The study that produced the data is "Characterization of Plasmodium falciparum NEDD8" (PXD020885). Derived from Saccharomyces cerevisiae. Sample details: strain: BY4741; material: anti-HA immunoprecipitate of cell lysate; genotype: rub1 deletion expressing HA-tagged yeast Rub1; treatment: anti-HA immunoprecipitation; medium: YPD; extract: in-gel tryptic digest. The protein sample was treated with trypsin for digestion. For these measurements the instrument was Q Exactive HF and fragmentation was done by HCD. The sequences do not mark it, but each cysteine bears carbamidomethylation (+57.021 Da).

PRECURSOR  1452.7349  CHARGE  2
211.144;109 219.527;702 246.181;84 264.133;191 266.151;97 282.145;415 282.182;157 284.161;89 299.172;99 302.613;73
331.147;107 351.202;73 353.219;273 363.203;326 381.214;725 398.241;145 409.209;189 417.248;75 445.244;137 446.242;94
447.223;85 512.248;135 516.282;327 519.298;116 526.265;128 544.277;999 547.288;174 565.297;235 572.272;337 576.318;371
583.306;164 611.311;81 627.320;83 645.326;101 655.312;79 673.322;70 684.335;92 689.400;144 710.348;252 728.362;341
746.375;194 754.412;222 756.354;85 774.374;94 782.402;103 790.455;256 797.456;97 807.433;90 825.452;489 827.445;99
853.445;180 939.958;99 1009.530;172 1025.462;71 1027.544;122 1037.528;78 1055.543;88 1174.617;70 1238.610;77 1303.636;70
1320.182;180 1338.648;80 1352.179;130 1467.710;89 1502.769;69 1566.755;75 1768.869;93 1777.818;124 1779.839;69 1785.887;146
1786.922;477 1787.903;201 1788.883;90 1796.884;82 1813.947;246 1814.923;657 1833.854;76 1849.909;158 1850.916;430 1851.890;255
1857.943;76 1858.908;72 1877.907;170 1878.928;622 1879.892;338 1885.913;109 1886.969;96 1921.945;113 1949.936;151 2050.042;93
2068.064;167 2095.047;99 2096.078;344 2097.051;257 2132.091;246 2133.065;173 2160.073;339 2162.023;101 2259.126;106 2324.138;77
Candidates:
- TTPPSVYPLAPGS(+27.99)AAQTNSM(+15.99)VTLGCLVK, 10%
- TTPPSVYPLAPGSAAQTNS(+27.99)M(+15.99)VTLGCLVK, 10%
- TTPPSVYPLAPGSAAQT(+27.99)NSM(+15.99)VTLGCLVK, 10%
- something else, 70%
Localization is not certain.
Measured neutral mass: 2903.455 Da
Peak assignments (top candidate): y(2) +VK 246.181, y(4) +CL 519.298, y(5) +G 576.318, y(6) +L 689.400, y(7) +T 790.455, y(18) 1877.907, b(6) 583.306, b(7) +Y 746.375, b(10) +PLA 1027.544, b(16) 1566.755, b(3)-H2O 282.145, b(6)-H2O 565.297, b(7)-H2O 728.362, b(10)-H2O 1009.530, b(19)-H2O 1850.916, b(19)-NH3 1851.890